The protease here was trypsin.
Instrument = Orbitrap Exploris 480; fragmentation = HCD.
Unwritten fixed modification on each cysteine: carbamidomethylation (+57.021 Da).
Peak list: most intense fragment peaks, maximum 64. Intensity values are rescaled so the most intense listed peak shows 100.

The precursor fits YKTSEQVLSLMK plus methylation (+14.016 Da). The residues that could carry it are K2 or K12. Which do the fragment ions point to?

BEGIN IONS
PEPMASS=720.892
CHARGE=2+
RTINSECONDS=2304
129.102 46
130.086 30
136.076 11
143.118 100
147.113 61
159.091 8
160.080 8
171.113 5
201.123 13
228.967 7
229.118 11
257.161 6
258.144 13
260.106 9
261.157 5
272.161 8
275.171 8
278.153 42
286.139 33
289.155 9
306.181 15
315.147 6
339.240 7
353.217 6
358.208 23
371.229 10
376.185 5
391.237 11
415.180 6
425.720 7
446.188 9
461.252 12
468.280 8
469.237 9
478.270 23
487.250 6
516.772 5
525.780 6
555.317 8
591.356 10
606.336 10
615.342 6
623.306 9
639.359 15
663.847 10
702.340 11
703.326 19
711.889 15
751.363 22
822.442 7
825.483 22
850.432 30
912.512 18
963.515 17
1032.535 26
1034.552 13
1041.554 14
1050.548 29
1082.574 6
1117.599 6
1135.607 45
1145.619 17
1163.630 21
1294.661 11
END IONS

The answer is K2, corresponding to YK[Methyl]TSEQVLSLMK. It is K2, and not K12, that fits y(1) at 147.113, y(2) at 278.153 and y(10) at 1135.607.

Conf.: probable
Ions assigned: 129.102 -> y(1)-H2O; 130.086 -> y(1)-NH3; 136.076 -> immonium Y; 147.113 -> y(1); 201.123 -> internal-LS; 278.153 -> y(2); 289.155 -> b(2)-NH3; 306.181 -> b(2); 376.185 -> b(6)++; 391.237 -> y(3); 425.720 -> b(7)++; 446.188 -> internal-TSEQ; 478.270 -> y(4); 516.772 -> b(9)-H2O++; 525.780 -> b(9)++; 591.356 -> y(5); 623.306 -> b(5); 639.359 -> y(11)++; 711.889 -> precursor-H2O++; 751.363 -> b(6); 822.442 -> a(7); 850.432 -> b(7); 963.515 -> b(8); 1032.535 -> b(9)-H2O; 1034.552 -> y(9); 1050.548 -> b(9); 1117.599 -> y(10)-H2O; 1135.607 -> y(10); 1145.619 -> b(10)-H2O; 1163.630 -> b(10); 1294.661 -> b(11)